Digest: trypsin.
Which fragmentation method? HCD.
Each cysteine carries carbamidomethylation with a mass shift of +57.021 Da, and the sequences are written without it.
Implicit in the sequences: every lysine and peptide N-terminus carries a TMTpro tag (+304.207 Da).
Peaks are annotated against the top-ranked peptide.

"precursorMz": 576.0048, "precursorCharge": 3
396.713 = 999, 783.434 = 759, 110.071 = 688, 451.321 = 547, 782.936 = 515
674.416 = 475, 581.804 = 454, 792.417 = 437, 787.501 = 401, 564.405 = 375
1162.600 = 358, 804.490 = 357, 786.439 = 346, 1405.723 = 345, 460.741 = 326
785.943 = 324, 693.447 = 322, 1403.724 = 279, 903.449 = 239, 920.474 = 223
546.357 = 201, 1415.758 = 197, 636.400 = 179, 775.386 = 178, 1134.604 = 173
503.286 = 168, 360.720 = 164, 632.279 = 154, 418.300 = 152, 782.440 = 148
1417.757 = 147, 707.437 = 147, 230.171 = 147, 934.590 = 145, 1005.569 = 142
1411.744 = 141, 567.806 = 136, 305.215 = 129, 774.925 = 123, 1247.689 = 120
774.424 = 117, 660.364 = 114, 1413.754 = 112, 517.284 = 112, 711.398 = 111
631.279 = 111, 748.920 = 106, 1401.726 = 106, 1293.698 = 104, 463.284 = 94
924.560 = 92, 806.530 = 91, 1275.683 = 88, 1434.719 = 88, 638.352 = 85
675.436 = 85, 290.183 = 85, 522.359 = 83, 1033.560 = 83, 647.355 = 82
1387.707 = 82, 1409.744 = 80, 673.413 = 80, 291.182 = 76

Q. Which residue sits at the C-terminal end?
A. K, that is, lysine.

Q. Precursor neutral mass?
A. 1724.993 Da, where the mass equals 3 times (m/z − 1.00728).

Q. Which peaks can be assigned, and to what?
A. y1+ +K 451.32, y2+ +L 564.41, y3+ +E 693.45, y4+ +I 806.53, y5+ +Q 934.59, b4+ 792.42, b4++ 396.71, b5+ +Q 920.47, b5++ 460.74, b6+ +I 1033.56, b6++ 517.28, b7+ +E 1162.60, b7++ 581.80, b8+ +L 1275.68, b8++ 638.35, y3-H2O+ 675.44, y8-H2O+ 1247.69, b3-NH3+ 660.36, b4-NH3+ 775.39, b5-NH3+ 903.45, a6+ 1005.57, a7+ 1134.60, cleaved tag 305.22

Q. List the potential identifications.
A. RSEDQIELK [0.99]